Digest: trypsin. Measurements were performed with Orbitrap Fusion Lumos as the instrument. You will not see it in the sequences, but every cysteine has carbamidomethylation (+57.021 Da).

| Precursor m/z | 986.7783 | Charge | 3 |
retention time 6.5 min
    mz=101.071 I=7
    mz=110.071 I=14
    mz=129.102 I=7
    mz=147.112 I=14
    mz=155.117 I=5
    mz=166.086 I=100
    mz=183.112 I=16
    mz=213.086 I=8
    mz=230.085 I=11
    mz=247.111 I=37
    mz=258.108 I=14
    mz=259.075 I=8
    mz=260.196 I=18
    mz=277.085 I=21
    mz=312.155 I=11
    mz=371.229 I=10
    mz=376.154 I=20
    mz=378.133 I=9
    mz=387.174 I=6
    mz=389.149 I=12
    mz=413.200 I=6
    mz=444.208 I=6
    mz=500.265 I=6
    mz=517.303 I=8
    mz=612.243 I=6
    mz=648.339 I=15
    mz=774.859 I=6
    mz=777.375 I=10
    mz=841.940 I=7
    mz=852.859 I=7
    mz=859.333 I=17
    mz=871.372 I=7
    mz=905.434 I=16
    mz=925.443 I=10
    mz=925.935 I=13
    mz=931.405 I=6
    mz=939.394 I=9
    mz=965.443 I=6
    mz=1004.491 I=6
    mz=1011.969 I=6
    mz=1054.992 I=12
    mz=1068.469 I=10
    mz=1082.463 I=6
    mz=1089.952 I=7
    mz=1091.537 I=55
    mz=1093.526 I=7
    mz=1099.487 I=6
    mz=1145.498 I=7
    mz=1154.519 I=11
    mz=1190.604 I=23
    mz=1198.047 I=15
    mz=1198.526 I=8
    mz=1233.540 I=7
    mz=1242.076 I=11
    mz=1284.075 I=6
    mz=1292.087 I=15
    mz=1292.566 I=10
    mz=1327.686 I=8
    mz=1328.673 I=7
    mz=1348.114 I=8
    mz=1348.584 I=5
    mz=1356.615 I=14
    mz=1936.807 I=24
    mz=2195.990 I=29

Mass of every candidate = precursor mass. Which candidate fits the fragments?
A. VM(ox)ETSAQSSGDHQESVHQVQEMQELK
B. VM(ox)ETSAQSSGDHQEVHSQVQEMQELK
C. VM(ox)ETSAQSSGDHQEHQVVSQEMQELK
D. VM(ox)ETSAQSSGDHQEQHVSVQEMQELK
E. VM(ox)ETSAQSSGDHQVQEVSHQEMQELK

D, i.e. VM(ox)ETSAQSSGDHQEQHVSVQEMQELK. Series b and y, matched ions: 15 for A, 15 for B, 16 for C, 18 for D and 14 for E.

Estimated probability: 99%
Peak assignments: immonium Q at 101.071, immonium H at 110.071, y1-H2O at 129.102, y1 at 147.112, b2-CH4SO at 183.112, b2 at 247.111, internal QE at 258.108, internal M(ox)E-H2O at 259.075, y2 at 260.196, internal M(ox)E at 277.085, b3-CH4SO at 312.155, y3-H2O at 371.229, b3 at 376.154, internal M(ox)ET at 378.133, internal QEM at 389.149, b4-CH4SO at 413.200, internal SVQE at 444.208, y4-NH3 at 500.265, y4 at 517.303, y5 at 648.339, y6 at 777.375, y7 at 905.434, y15++ at 925.443, prec-CH4SO+++ at 965.443, y8 at 1004.491, y18++ at 1054.992, b20-H2O++ at 1082.463, y9 at 1091.537, y10 at 1190.604, y21++ at 1198.047, y23++ at 1292.087, y11 at 1327.686, y24-NH3++ at 1348.114, y24++ at 1356.615, b18-H2O at 1936.807, y19 at 2195.990